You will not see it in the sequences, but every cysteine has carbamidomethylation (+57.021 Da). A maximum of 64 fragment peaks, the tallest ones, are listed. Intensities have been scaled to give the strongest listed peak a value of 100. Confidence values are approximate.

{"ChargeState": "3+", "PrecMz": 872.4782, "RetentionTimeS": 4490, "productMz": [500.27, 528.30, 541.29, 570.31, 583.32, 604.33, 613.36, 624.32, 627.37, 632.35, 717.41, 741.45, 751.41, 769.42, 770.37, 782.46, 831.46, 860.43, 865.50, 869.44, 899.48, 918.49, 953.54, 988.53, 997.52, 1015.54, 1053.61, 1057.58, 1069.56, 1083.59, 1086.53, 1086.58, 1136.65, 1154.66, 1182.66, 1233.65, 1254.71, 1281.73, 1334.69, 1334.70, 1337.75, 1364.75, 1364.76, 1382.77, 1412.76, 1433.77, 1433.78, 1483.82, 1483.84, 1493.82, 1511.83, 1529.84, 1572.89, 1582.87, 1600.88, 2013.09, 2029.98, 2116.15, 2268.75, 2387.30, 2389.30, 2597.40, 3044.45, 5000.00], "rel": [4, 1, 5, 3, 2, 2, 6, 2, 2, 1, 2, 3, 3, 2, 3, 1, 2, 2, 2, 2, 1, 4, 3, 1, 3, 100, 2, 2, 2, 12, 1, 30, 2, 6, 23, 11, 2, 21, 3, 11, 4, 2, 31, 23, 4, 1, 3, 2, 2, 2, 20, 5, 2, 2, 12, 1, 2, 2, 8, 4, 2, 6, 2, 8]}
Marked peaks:
500.27  b(5)
583.32  b(11)-NH3 2+
604.33  y(5)
613.36  b(6)
717.41  y(6)
741.45  b(7)
899.48  b(17) 2+
1083.59  b(10)
1154.66  a(11)
1182.66  b(11)
1281.73  b(12)
1334.70  y(12)
1433.77  y(13)
2116.15  y(19)
2387.30  y(22)
Best candidate: VETGILKPNMVVNFAPSTIQTEVK (confidence 0.90)
Mods: none | Calculated monoisotopic mass: 2614.4040 Da | Mass error: +3.3 ppm | Intensity explained: 23% | Bond coverage: 10 of 23 | Precursor neutral mass: 2614.413 Da

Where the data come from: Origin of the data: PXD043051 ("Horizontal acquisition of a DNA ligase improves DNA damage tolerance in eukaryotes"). The sample under study is from Adineta vaga. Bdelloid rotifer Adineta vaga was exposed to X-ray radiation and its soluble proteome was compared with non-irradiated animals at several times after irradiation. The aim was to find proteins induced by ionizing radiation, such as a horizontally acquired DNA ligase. Conditions of this sample: material: whole animal soluble protein extract. Digestion protease: trypsin. Instrument | timsTOF Pro.